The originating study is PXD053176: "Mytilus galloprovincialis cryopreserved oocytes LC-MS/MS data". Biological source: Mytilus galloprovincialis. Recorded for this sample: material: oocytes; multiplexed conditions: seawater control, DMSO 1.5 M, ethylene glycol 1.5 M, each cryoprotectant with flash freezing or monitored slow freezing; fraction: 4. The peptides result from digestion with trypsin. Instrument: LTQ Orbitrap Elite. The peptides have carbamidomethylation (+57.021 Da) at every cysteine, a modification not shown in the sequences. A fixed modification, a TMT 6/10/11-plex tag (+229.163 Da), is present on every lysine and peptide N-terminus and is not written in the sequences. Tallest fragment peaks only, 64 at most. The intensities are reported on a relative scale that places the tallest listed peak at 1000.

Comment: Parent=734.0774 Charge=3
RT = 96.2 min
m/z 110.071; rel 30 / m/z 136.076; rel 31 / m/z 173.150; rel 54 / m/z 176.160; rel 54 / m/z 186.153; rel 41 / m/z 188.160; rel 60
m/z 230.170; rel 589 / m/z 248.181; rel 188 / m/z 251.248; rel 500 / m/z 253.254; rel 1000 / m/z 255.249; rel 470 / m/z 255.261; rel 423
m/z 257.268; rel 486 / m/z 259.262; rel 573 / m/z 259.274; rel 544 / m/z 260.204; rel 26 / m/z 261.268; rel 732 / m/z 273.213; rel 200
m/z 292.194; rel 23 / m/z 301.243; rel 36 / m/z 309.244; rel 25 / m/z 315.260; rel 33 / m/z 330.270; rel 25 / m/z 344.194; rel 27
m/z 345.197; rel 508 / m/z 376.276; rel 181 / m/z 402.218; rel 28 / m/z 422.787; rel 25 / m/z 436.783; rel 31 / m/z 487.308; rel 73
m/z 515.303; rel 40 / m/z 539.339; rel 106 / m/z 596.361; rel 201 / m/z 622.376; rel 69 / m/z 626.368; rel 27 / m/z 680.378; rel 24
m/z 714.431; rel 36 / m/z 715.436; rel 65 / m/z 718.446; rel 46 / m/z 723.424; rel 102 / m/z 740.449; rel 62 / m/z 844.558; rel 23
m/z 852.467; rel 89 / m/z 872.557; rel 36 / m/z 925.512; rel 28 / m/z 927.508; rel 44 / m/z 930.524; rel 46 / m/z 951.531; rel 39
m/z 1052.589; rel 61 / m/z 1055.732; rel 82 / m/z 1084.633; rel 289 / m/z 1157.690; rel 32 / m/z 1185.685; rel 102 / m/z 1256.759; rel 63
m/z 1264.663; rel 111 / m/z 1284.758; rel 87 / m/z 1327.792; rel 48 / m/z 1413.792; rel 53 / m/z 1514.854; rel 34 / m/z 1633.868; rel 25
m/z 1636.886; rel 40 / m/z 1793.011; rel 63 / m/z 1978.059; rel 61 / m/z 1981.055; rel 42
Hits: {"N(deam)GIKPDTVETM(ox)YK": 0.99}
Modifications: deamidation on N1 and oxidation on M11; Calculated monoisotopic mass: 2199.2066 Da; Explained intensity: 30%; Bonds covered: 11 of 12; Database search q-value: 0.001; Protein: Large ribosomal subunit protein uL18 (MGAL_10B016514, A0A8B6GGC2); Location: 227-239; Species: Mytilus galloprovincialis
Fragment assignments: 230.170 (tag ion); 345.197 (b1); 1084.633 (b6); 376.276 (y1); 1264.663 (y9-CH4SO); 539.339 (y2); 1185.685 (b7); 723.424 (y4-CH4SO); 852.467 (y5-CH4SO); 1284.758 (b8); 487.308 (a3); 622.376 (y3-CH4SO); 1256.759 (a8); 1052.589 (y7-CH4SO); 1413.792 (b9); 515.303 (b3); 951.531 (y6-CH4SO); 872.557 (b4); 1514.854 (b10); 1157.690 (a7); 436.783 (b4^2); 136.076 (immonium Y); 402.218 (b2)